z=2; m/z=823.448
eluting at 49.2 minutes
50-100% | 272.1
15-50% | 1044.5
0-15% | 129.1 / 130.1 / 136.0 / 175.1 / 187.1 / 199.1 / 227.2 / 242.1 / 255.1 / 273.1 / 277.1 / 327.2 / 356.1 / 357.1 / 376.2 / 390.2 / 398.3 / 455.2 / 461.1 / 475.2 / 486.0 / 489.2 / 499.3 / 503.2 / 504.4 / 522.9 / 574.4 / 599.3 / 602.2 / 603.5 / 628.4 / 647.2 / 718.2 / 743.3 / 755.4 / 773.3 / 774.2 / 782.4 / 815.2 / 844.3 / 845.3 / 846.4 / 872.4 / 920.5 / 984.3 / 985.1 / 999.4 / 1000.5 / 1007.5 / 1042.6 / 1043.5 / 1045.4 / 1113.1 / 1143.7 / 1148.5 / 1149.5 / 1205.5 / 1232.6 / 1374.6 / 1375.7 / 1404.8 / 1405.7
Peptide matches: {"IIEFVPTKAPYDPR": "99%"}
Modifications: none
Matched intensity: 65%
Bonds covered: 9 of 13
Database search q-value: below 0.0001
Taxon: Mus musculus
Order taken from the database: P6-T7, P10-D12
Peak labels: 175.1 is y(1) +R, 272.1 is y(2) +P, 647.2 is y(5) +PYD, 718.2 is y(6) +A, 846.4 is y(7) +K, 1044.5 is y(9) +PT, 522.9 is y(9)++, 227.2 is b(2) +II, 356.1 is b(3) +E, 503.2 is b(4) +F, 602.2 is b(5) +V, 999.4 is b(9), 1374.6 is b(12) +PYD, 255.1 is y(2)-NH3, 782.4 is b(7)-H2O, 199.1 is a(2), 475.2 is a(4), 136.0 is imm(Y), 357.1 is b(3) M+1, 1000.5 is b(9) M+1, 1045.4 is y(9) M+1, 1375.7 is b(12) M+1

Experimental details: Protein cleavage by trypsin. Fragmentation: HCD; instrument: Orbitrap Fusion. Expect fragment mass errors of up to 0.5 m/z.